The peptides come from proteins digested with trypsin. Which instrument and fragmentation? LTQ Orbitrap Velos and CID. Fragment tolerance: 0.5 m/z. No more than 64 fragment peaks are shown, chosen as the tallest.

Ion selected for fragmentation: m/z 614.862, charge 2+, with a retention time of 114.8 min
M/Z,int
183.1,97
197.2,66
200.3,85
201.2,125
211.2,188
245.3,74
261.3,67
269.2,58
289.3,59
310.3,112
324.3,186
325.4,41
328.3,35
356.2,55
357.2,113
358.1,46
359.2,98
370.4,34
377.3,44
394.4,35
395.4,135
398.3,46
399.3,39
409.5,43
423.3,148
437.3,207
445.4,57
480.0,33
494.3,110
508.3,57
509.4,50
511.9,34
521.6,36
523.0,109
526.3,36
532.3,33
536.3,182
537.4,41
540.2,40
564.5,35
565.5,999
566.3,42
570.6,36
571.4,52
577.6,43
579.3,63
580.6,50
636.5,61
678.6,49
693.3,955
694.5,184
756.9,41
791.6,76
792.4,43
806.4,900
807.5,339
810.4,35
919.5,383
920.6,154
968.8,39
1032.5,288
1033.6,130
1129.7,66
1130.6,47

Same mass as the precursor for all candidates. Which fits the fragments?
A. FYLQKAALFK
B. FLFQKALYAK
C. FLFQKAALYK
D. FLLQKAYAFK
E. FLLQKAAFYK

C, namely FLFQKAALYK. Matched b and y ions by option: 0 for A, 6 for B, 10 for C, 2 for D and 4 for E.

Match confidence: 0.95
Peak assignments: 565.5: y5, 693.3: y6, 806.4: b7, 919.5: b8, 807.5: b7 M+1, 694.5: y6 M+1, 536.3: b4, 920.6: b8 M+1, 423.3: y3, 310.3: y2, 494.3: y4, 261.3: b2, 508.3: a4, 566.3: y5 M+1, 537.4: b4 M+1